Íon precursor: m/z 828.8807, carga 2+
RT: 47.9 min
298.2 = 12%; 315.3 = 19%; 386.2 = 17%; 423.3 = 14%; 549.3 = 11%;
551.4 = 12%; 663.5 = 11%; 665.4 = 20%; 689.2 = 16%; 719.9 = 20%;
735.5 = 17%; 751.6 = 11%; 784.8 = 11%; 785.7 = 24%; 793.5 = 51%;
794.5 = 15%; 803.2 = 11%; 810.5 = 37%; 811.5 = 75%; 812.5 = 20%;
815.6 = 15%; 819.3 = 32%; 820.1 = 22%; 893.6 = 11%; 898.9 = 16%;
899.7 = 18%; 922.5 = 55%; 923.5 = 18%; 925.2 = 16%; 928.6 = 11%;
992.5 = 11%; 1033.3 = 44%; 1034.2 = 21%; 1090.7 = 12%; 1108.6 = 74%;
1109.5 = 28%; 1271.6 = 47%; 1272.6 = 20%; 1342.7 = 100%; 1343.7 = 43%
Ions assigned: 423.3 (y3); 551.4 (y4); 665.4 (y5); 793.5 (y6); 922.5 (y7); 1108.6 (y8); 1271.6 (y9); 1342.7 (y10); 315.3 (b2); 386.2 (b3); 549.3 (b4); 735.5 (b5); 992.5 (b7); 298.2 (b2-NH3); 794.5 (y6 isotope); 923.5 (y7 isotope); 1109.5 (y8 isotope); 1272.6 (y9 isotope); 1343.7 (y10 isotope)
Candidate: WQAYWEQNQTFR
Chance of being right: 99%
Modified residues: none
Elemental formula: C77H101N21O21
Calculated monoisotopic mass: 1655.7481 Da
Error: -0.7 ppm
Explained intensity: 56%
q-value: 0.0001
Protein: leucine--tRNA ligase (CHLRE_13g578451v5, A0A2K3D070)
Location: 96-107
Species: Chlamydomonas reinhardtii
Order taken from the database: W1-Q2, T10-R12

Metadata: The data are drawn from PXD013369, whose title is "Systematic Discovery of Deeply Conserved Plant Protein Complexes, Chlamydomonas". The sample analysed here came from Chlamydomonas reinhardtii. Co-fractionation mass spectrometry (CF-MS) of Chlamydomonas reinhardtii native protein extracts, used to find conserved plant protein complexes. Whole-organism extract of strain UTEX 90 was separated by size exclusion and by ion exchange chromatography. An attempted nuclear extract of the cell-wall-less strain UTEX 2337 was separated by size exclusion. Each fraction was analysed by LC-MS/MS. Experimental condition: run type: fraction series; material: whole cells; fraction: 50. The digestion used trypsin. Dissociation method: CID. The fragment scans are low resolution (about ±0.5 m/z).